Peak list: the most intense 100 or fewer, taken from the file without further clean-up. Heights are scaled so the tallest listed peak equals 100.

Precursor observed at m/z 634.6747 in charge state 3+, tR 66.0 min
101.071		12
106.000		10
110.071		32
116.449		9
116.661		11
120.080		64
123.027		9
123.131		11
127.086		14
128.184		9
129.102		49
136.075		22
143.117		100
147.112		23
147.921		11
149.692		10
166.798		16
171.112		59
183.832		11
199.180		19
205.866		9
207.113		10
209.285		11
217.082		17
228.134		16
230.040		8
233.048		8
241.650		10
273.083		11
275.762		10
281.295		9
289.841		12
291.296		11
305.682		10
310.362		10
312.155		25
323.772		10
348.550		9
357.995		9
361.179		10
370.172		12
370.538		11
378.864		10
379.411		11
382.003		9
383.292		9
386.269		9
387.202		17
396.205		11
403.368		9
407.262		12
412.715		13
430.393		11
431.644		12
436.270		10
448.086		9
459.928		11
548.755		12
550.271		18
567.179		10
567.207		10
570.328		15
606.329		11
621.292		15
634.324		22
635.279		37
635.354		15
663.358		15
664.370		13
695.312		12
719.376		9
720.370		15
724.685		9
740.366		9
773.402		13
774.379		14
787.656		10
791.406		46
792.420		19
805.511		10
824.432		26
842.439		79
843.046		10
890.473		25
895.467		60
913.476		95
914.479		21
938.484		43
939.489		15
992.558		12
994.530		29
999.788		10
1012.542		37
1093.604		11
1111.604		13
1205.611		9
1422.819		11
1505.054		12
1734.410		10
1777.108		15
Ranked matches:
1. [Carbamyl]-AVSFKSQVVAGTNYFIK (85%)
2. AVSFK[Carbamyl]SQVVAGTNYFIK (15%)
PTMs: carbamylation on the N-terminus; Monoisotopic mass: 1901.0047 Da; Source protein: Cystatin-B (CSTB, P04080); Protein's organism: Homo sapiens; Precursor neutral mass: 1901.002 Da; Residues whose order the peaks leave open: A1-Q7, G11-N13, F15-I16
Labelled peaks under the best match:
101.071,imm(Q)
120.080,imm(F)
129.102,y1-H2O
136.075,imm(Y)
147.112,y1
228.134,VAG internal
387.202,b7-H2O(2+)
396.205,b7(2+)
407.262,y3
412.715,y7-H2O(2+)
570.328,y4
773.402,b7-H2O
774.379,b7-NH3
791.406,b7
824.432,y7-H2O
842.439,y7
890.473,b8
895.467,y8-H2O
913.476,y8
914.479,y8+i
994.530,y9-H2O
1012.542,y9
1093.604,y10-H2O
1111.604,y10

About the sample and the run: The sample was obtained from Homo sapiens. The sample: clinical group: histologically normal; time: adult; material: esophagus; extract: SDS-PAGE gel protein fractionation; method: gel fractionation, LTQ Orbitrap Velos; fraction: 02. The enzyme used for digestion was trypsin. Ion dissociation was performed by HCD.